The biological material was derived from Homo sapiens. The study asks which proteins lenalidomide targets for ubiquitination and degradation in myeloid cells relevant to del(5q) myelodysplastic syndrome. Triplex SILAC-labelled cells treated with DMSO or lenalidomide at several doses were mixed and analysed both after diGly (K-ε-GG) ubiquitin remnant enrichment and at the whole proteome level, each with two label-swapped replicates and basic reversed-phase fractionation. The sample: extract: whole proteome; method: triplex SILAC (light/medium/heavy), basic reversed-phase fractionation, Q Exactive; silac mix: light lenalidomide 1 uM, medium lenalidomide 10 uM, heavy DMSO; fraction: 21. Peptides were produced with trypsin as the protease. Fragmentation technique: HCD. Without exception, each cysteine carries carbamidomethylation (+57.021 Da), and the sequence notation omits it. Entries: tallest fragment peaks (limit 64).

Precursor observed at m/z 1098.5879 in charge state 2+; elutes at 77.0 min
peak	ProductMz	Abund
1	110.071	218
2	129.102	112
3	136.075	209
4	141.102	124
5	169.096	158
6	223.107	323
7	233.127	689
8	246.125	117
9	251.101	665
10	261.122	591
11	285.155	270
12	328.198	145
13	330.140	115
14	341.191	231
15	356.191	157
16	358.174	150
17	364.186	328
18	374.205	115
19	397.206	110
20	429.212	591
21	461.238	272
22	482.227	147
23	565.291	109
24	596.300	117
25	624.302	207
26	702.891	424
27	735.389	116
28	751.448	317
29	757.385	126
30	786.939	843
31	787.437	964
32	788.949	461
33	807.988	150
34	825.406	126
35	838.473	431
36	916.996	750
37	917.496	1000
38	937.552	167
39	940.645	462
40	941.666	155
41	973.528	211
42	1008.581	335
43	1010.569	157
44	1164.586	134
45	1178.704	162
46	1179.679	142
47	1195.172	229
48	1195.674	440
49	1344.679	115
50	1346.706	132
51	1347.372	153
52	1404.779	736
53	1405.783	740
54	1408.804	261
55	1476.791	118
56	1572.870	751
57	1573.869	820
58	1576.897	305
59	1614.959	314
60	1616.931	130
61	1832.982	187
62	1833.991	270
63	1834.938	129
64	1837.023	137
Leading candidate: SYLPYPAPEGIAVSPLSLHGK, 0.99
PTMs: none
Chemical formula: C103H158N24O29
Theoretical neutral mass: 2195.1627 Da
Precursor error: -0.6 ppm
Intensity explained: 63%
Bond coverage: 10 of 20
Source protein: BCL-6 corepressor (BCOR, Q6W2J9)
Protein positions: 656-676
Protein's organism: Homo sapiens
Assigned peaks: 917.496 is y18^2 isotope; 787.437 is y16^2 isotope; 786.939 is y16^2; 1573.869 is y16 isotope; 1572.870 is y16; 916.996 is y18^2; 1405.783 is y14 isotope; 1404.779 is y14; 251.101 is b2; 429.212 is internal PYPA; 838.473 is y8; 702.891 is y14^2; 1008.581 is y10; 364.186 is b3; 223.107 is a2; 751.448 is y7; 461.238 is b4; 1833.991 is y18 isotope; 341.191 is y3; 110.071 is imm H; 973.528 is y19^2; 136.075 is imm Y; 624.302 is b5; 1832.982 is y18; 937.552 is y9; 358.174 is internal PYP; 374.205 is internal YLP; 129.102 is y1-18; 397.206 is internal PEGI